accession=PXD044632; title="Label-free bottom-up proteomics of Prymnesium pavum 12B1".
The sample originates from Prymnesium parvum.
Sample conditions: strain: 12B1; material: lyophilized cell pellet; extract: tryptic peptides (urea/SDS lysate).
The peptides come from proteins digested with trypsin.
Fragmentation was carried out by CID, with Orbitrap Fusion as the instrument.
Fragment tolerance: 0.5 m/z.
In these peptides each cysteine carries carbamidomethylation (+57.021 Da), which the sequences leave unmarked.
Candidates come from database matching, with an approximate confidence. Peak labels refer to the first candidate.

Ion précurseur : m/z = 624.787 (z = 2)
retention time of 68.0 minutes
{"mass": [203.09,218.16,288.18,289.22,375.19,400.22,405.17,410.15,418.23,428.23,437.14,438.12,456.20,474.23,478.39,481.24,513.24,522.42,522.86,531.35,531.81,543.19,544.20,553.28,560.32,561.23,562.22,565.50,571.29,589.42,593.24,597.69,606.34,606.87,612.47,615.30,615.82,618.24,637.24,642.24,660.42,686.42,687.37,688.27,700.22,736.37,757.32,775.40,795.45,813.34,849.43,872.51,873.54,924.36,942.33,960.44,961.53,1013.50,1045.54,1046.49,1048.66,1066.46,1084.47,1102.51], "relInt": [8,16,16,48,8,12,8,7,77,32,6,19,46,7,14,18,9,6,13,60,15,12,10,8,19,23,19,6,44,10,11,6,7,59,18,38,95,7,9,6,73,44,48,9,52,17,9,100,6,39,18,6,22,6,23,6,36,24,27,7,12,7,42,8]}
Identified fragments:
- y2 +AK, 218.16
- y3 +A, 289.22
- y4 +E, 418.23
- y5 +I, 531.35
- y6 +E, 660.42
- y7 +D, 775.40
- y8 +W, 961.53
- y8(2+), 481.24
- y9(2+) +T, 531.81
- y10(2+) +G, 560.32
- b3 +EGT, 288.18
- b4 +W, 474.23
- b8, 960.44
- y4-18, 400.22
- y6-18, 642.24
- y9-17, 1045.54
- b4-18, 456.20
- b5-18, 571.29
- b7-18, 813.34
- b8-18, 942.33
- b9-18, 1013.50
- b10-18, 1084.47
- a5, 561.23
- parent-18(2+), 615.82
- y9-17 iso1, 1046.49
Match: EGTWDEIEAAK
Match probability: 99%
Chemical formula: C54H81N13O21 | Explained intensity: 59% | Cleavages seen: 9 of 10 | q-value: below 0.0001 | Observed mass: 1247.559 Da | Stretches of unproven order: A10-K11